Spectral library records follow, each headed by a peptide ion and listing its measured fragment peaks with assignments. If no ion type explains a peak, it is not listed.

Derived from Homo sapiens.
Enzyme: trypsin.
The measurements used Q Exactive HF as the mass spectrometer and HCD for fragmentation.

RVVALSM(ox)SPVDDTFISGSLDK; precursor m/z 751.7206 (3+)
• 860.467 → 100 = b8
• 606.309 → 91 = y6
• 1197.565 → 83 = y11
• 539.367 → 78 = b5
• 719.396 → 71 = y7
• 866.464 → 47 = y8
• 773.440 → 42 = b7
• 169.134 → 37 = int PV-CO
• 1393.686 → 35 = y13
• 608.390 → 35 = b6-H2O
• 626.401 → 34 = b6
• 519.279 → 32 = y5
• 1082.542 → 32 = y10
• 832.472 → 32 = a8
• 967.512 → 30 = y9
• 842.454 → 27 = b8-H2O
• 197.128 → 25 = int PV
• 426.281 → 21 = b4
• 1056.583 → 20 = b10
• 796.468 → 20 = b8-CH4SO
• 697.344 → 19 = y13(2+)
• 244.130 → 19 = y2-H2O
• 1179.557 → 19 = y11-H2O
• 511.370 → 18 = a5
• 312.155 → 17 = int PVD
• 1296.640 → 17 = y12
• 805.386 → 15 = y15-H2O(2+)
• 887.457 → 15 = b17-H2O(2+)
• 427.182 → 14 = int PVDD
• 694.344 → 14 = b13(2+)
• 355.247 → 14 = b3
• 262.141 → 14 = y2
• 378.217 → 13 = b7-H2O(2+)
• 1369.684 → 12 = b13-H2O
• 217.082 → 12 = int DT
• 185.093 → 11 = int SP
• 229.118 → 11 = int LD
Confidence: secure, 99%

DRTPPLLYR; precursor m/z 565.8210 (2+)
• 86.097 → 100 = Imm-L/I
• 175.119 → 77 = y1
• 136.076 → 58 = Imm-Y
• 508.307 → 44 = y8(2+)
• 157.109 → 29 = y1-H2O
• 758.459 → 18 = y6
• 112.087 → 17 = Imm-R-NH3
• 158.092 → 14 = y1-NH3
• 255.108 → 9 = b2-NH3
• 321.156 → 9 = y2-NH3
• 859.499 → 8 = y7
• 379.730 → 7 = y6(2+)
• 680.366 → 7 = b6
• 793.460 → 6 = b7
• 88.040 → 6 = a1
• 272.137 → 5 = b2
Confidence: secure, 99%